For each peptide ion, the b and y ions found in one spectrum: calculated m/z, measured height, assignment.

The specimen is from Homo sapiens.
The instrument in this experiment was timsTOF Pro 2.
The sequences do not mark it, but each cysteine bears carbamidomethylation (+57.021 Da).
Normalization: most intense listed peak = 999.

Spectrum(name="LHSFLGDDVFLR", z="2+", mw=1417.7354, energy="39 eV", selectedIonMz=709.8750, mz=np.array([251.150, 338.182, 435.271, 485.251, 534.340, 598.335, 649.367, 764.394, 770.383, 821.415, 885.410, 934.499, 984.479, 1081.568, 1131.547, 1168.600, 1244.631]), intensity=np.array([373, 289, 310, 155, 108, 272, 336, 141, 188, 363, 195, 232, 30, 225, 30, 999, 124]), ion=["b2", "b3", "y3", "b4", "y4", "b5", "y5", "y6", "b7", "y7", "b8", "y8", "b9", "y9", "b10", "y10", "b11"])

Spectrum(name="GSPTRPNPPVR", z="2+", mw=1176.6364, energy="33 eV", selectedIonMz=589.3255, mz=np.array([596.315, 679.389, 710.358, 904.464, 1003.532]), intensity=np.array([999, 885, 398, 999, 333]), ion=["b6", "y6", "b7", "b9", "b10"])

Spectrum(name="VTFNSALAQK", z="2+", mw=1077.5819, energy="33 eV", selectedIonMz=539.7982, mz=np.array([346.208, 459.293, 617.362, 620.304, 731.405, 878.473, 979.521]), intensity=np.array([760, 760, 999, 282, 662, 771, 489]), ion=["y3", "y4", "y6", "b6", "y7", "y8", "y9"])